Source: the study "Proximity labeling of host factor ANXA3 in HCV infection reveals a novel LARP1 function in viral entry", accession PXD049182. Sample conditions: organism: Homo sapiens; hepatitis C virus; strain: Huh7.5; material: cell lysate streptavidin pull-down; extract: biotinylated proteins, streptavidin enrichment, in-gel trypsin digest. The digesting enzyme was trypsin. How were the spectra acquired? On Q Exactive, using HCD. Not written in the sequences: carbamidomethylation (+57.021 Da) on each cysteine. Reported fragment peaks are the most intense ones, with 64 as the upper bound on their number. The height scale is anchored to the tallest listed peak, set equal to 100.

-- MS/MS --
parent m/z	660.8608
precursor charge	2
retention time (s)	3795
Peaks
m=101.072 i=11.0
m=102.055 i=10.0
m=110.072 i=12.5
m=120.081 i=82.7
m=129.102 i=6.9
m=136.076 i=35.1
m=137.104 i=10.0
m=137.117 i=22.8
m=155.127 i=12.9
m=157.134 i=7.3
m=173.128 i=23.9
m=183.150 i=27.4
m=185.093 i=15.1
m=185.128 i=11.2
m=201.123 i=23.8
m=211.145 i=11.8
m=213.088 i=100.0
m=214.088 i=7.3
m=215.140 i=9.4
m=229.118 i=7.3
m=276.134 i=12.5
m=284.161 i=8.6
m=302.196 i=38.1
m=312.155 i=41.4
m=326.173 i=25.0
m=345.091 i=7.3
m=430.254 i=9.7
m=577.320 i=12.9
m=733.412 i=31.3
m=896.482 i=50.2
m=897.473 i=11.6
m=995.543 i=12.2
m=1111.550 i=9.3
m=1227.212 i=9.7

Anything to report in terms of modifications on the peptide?
Yes, it bears a heavy SILAC label on K11.

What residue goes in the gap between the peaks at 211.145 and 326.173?
Observed difference: 115.028. Matching residue: aspartate (D). Residue mass: 115.027.

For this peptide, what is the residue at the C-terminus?
It is lysine (K).

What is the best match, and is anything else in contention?
1. LPDVYGVFQFK[Label:13C(6)15N(2)], almost certain, 99%

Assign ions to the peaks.
Q immonium = 101.072; F immonium = 120.081; Y immonium = 136.076; y1-H2O = 137.117; y1 = 155.127; a2 = 183.150; PD-CO internal = 185.093; b2 = 211.145; PD internal = 213.088; FQ internal = 276.134; y2 = 302.196; PDV internal = 312.155; b3 = 326.173; y3 = 430.254; y4 = 577.320; y6 = 733.412; y7 = 896.482; y8 = 995.543

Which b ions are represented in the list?
b2 and b3.